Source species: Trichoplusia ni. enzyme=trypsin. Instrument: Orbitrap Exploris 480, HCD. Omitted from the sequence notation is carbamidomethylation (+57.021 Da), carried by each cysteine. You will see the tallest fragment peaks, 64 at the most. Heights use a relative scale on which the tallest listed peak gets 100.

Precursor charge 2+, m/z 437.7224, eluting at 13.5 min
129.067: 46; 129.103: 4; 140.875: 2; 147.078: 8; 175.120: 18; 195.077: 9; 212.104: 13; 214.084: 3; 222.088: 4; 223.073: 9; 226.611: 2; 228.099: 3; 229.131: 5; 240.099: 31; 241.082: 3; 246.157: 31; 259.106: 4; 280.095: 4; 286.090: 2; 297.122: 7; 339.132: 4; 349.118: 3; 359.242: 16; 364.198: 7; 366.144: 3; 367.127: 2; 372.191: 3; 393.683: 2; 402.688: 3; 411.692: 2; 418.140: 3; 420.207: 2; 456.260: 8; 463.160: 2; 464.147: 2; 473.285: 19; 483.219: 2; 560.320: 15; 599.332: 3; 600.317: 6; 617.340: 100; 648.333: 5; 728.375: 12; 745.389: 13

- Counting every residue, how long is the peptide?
  A total of 8 residues.

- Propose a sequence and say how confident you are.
  EQGSNLAR (99%)

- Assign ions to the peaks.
  175.120 is y1+, 246.157 is y2+, 359.242 is y3+, 473.285 is y4+, 560.320 is y5+, 617.340 is y6+, 229.131 is y2-NH3+, 456.260 is y4-NH3+, 599.332 is y6-H2O+, 600.317 is y6-NH3+, 728.375 is y7-NH3+, 364.198 is y7-H2O++, 240.099 is b2-H2O+, 241.082 is b2-NH3+, 297.122 is b3-H2O+, 259.106 is internal GSN, 372.191 is internal GSNL

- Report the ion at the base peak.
  m/z: 617.340 | Ion: y6+ | Description: the last 6 residues (GSNLAR), charge 1+

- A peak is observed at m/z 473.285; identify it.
  m/z 473.285 represents y4+, namely the last 4 residues (NLAR), charge 1+.

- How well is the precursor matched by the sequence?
  Against the calculated m/z of 437.7225, the error is -0.2 ppm.